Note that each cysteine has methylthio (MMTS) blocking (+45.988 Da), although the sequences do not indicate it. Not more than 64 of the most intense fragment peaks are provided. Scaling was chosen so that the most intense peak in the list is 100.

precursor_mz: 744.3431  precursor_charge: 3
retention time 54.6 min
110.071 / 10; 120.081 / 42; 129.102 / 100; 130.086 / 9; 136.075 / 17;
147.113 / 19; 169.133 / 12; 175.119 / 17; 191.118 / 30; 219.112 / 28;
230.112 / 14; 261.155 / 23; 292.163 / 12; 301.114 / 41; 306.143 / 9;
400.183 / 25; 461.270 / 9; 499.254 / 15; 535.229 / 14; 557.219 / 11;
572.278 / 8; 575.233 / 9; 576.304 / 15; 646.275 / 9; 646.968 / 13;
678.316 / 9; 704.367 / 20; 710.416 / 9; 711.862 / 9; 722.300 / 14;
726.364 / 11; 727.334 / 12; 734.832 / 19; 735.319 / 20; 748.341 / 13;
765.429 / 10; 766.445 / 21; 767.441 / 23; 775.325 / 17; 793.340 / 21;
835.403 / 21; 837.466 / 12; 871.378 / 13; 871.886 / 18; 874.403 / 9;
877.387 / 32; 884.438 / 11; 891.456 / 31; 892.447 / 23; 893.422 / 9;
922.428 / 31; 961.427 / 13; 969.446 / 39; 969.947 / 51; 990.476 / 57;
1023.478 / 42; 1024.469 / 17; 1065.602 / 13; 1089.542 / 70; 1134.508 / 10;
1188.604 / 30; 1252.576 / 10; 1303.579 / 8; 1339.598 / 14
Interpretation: FASASEEAVSTQTSMQDTVNK (confidence 99%)
Chemical formula: C91H147N25O38S; Theoretical neutral mass: 2230.0060 Da; Precursor error: +0.7 ppm; Share of listed intensity explained: 39%; Backbone bonds with an ion: 14 of 20; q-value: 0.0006; Neutral mass: 2230.007 Da; Stretches of unproven order: F1-A2, A4-E7, T11-Q12, T18-V19
Ion assignments:
immonium F	120.08
y1-18	129.10
y1-17	130.09
y1	147.11
a2	191.12
b2	219.11
internal ASA	230.11
y2	261.16
b3	306.14
y4	461.27
y5	576.30
y6	704.37
b7	722.30
b8-18	775.33
b8	793.34
y7	835.40
b9-18	874.40
y8	922.43
b10-18	961.43
y9	1023.48
y10-17	1134.51
y11	1252.58
y12	1339.60

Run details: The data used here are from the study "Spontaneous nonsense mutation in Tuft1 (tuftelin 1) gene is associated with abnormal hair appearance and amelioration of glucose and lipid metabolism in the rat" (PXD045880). The specimen is from Rattus norvegicus. Digested with trypsin. Instrument: Orbitrap Exploris 480 (fragmentation by HCD).